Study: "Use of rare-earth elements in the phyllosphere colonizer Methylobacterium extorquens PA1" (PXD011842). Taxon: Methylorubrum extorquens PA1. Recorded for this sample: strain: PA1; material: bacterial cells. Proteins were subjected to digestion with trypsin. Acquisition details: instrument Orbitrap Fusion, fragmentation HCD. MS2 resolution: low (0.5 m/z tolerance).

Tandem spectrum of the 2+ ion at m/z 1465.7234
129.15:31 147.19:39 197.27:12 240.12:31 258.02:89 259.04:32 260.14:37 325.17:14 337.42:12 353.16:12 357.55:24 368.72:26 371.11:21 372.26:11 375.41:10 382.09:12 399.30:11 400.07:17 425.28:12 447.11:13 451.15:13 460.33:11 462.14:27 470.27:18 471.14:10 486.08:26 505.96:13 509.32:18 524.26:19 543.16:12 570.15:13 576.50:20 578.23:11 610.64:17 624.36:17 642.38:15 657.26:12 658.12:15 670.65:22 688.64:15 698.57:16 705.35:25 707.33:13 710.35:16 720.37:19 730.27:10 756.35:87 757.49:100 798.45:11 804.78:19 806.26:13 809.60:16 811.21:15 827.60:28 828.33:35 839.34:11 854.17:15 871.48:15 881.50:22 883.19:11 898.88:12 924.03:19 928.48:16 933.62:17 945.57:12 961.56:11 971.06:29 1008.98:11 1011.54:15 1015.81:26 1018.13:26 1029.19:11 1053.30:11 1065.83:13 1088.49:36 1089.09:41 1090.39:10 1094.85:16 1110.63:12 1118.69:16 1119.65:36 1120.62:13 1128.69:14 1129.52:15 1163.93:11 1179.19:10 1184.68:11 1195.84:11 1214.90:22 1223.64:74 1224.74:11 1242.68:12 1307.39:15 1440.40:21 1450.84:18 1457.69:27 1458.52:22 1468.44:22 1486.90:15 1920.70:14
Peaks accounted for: {"129.15": "y1-H2O", "147.19": "y1", "240.12": "b2-H2O", "258.02": "b2", "260.14": "y2", "353.16": "b3-H2O", "371.11": "b3", "375.41": "y3", "462.14": "y4", "486.08": "b4", "543.16": "b5", "576.50": "y5", "657.26": "b6", "705.35": "y6", "756.35": "b7", "827.60": "b8", "881.50": "b9-NH3", "1011.54": "b10", "1088.49": "y20^2", "1118.69": "y9"}
Peptide call: [Formyl]-TQLDGNVAALNAETGETVWKVENSDIK - 0.90
Modifications: formylation on the N-terminus; Calculated monoisotopic mass: 2929.4305 Da; Backbone bonds with an ion: 15 of 26; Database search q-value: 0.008; Order not shown by the fragments: T1-Q2, A9-L10, N11-V18, W19-V21